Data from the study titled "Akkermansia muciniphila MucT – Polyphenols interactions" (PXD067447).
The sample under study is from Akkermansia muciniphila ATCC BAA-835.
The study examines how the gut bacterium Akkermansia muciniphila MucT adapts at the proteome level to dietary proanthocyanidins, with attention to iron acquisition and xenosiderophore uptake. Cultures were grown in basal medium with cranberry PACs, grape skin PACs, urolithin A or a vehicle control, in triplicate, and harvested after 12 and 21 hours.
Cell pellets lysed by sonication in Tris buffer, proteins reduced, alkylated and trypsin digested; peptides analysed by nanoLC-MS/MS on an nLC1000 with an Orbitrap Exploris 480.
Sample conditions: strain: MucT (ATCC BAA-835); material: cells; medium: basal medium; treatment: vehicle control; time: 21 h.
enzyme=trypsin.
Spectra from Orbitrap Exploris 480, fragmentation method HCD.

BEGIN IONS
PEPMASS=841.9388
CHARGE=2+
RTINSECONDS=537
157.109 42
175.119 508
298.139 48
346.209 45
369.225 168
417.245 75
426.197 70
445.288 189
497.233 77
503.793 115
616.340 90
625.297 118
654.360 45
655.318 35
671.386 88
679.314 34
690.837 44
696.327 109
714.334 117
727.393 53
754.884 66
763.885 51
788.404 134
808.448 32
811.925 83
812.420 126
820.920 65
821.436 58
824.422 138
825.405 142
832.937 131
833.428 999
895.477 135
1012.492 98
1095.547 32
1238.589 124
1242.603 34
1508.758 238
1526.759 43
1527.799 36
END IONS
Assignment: RVNAFAESHPEAAKR (0.99)
Modifications: none
Formula: C72H115N25O22
Precursor mass error: -1.1 ppm
Share of listed intensity explained: 64%
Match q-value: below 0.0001
Species: Akkermansia muciniphila
Measured neutral mass: 1681.863 Da
Order taken from the database: V2-A4, A6-E7, P10-E11
Assigned peaks: y1-H2O+ = 157.109 | y1+ = 175.119 | PEA internal = 298.139 | y4+ = 445.288 | y6-NH3+ = 654.360 | b12++ = 655.318 | y6+ = 671.386 | b13++ = 690.837 | b14++ = 754.884 | y14++ = 763.885 | b7+ = 788.404 | y7+ = 808.448 | parent-H2O++ = 832.937 | parent-NH3++ = 833.428 | y8+ = 895.477 | b9+ = 1012.492 | y10+ = 1095.547 | b11+ = 1238.589 | y11+ = 1242.603 | b14+ = 1508.758 | y14+ = 1526.759